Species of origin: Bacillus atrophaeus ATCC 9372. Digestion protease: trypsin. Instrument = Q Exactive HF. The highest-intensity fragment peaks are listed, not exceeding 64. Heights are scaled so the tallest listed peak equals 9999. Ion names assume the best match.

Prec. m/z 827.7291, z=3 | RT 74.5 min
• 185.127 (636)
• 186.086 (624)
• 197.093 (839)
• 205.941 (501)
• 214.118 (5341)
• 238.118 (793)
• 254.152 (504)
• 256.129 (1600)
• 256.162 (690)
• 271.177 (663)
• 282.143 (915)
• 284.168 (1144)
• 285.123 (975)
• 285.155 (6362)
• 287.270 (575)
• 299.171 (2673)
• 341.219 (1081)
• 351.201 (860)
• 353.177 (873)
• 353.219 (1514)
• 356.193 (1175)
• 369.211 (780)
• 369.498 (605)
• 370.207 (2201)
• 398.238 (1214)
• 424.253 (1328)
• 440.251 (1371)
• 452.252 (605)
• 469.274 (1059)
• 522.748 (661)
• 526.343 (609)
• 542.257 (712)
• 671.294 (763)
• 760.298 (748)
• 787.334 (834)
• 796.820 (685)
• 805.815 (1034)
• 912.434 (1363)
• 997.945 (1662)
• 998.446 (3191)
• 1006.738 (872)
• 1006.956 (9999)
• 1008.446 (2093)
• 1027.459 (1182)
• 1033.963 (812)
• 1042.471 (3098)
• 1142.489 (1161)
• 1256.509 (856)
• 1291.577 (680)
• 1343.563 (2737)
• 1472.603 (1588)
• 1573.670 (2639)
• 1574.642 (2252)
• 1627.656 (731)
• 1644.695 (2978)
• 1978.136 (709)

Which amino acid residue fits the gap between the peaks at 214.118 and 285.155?
They sit 71.037 apart, and that matches alanine (A) (residue mass 71.037).

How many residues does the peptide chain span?
23 residues in total.

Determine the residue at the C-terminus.
K = lysine.

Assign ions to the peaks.
- 284.168: y2 +HK
- 542.257: y4 +EE
- 671.294: y5 +E
- 912.434: y7 +LQ
- 1027.459: y8 +D
- 1142.489: y9 +D
- 1256.509: y10 +N
- 1343.563: y11 +S
- 1472.603: y12 +E
- 1573.670: y13 +T
- 787.334: y13++
- 1644.695: y14 +A
- 1006.956: y18++
- 1042.471: y19++ +A
- 214.118: b2 +VN
- 285.155: b3 +A
- 398.238: b4 +L
- 469.274: b5 +A
- 1627.656: y14-NH3
- 997.945: y18-H2O++
- 998.446: y18-NH3++
- 1033.963: y19-NH3++
- 197.093: b2-NH3
- 452.252: b5-NH3
- 185.127: AL internal
- 186.086: NA internal
- 238.118: PGT-H2O internal
- 256.129: PGT internal
- 256.162: ALA internal
- 299.171: NAL internal
- 353.219: ALAP internal
- 369.211: PGTI internal
- 370.207: NALA internal
- 440.251: PGTIA internal

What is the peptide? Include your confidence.
VNALAPGTIATESNDDLQEEEHK
Conf.: almost certain

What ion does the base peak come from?
m/z 1006.956 = y18++; the last 18 residues (PGTIATESNDDLQEEEHK), charge 2+.

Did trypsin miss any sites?
No site was missed.

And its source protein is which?
Dehydrogenase (BATR1942_20045, A0ABN3ZFS9), residues 184 to 206.

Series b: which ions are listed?
b2, b3, b4 and b5.